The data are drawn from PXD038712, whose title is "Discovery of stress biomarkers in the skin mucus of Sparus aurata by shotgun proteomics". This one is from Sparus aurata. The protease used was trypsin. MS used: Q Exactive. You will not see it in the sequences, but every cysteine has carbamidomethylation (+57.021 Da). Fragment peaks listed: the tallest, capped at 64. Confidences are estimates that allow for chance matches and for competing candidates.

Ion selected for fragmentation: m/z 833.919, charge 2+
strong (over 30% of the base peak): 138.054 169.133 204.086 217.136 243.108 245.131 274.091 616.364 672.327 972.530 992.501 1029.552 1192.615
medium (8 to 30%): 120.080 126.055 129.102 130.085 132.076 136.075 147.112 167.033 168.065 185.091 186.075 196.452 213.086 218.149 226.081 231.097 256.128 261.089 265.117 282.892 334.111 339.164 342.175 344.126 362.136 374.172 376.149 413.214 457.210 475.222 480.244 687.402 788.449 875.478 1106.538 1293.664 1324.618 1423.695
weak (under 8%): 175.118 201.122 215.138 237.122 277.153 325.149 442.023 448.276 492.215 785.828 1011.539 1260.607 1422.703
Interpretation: LMETYGPSTAPASTLK
Match confidence: 99%
Other contenders: n/a
Elemental formula: C73H119N17O25S
Calculated mass: 1665.8284 Da
Backbone bonds with an ion: 11 of 15
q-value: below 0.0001
Source protein: Zinc finger protein 346 (ZNF346, A0A671XG34)
Species: Sparus aurata
Observed mass: 1665.823 Da
Fragment assignments: y11 at 1029.552, y6 at 616.364, y10 at 972.530, a2 at 217.136, b2 at 245.131, y12 at 1192.615, Imm-Y at 136.075, y7 at 687.402, y1 at 147.112, y1-H2O at 129.102, y13 at 1293.664, int(ME) at 261.089, b3 at 374.172, int(MET-H2O) at 344.126, int(ET-H2O) at 213.086, int(MET) at 362.136, y8 at 788.449, y1-NH3 at 130.085, y14 13C at 1423.695, int(ET) at 231.097, b4-H2O at 457.210, int(PS) at 185.091, b4 at 475.222, y9 at 875.478, int(TY) at 265.117, int(PAS) at 256.128, int(TY-CO) at 237.122, y14 at 1422.703, y11-H2O at 1011.539, y4 at 448.276, int(TL) at 215.138